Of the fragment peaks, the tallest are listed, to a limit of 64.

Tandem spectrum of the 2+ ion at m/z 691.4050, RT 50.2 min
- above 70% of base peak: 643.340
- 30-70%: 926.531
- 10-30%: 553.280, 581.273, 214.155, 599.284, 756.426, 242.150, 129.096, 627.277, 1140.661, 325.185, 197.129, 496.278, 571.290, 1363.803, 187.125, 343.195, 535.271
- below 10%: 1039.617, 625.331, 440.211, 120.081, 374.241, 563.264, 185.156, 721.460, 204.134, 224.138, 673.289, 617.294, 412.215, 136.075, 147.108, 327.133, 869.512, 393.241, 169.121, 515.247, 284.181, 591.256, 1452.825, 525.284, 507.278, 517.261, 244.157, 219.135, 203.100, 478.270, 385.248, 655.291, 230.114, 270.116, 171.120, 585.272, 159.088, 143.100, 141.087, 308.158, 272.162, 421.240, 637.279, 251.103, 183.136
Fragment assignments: 643.340 (y_7); 926.531 (y_10); 214.155 (a_2); 756.426 (y_8); 242.150 (b_2); 1140.661 (y_12); 325.185 (b_3-H2O); 496.278 (b_5-NH3); 343.195 (b_3); 1039.617 (y_11); 625.331 (y_7-H2O); 440.211 (int PGDGI); 374.241 (y_4); 721.460 (b_7-H2O); 204.134 (y_2); 224.138 (b_2-H2O); 869.512 (y_9); 272.162 (int TIG)
Likeliest peptide: QLTIGLIPGDGIGK - 99%
Chemical formula: C62H108N16O19
Calculated mass: 1380.7977 Da
Precursor error: -1.6 ppm
Matched intensity: 49%
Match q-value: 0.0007
Measured neutral mass: 1380.795 Da
Residues whose order the peaks leave open: Q1-L2, P8-D10, G11-I12, G13-K14

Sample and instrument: The protease used was trypsin.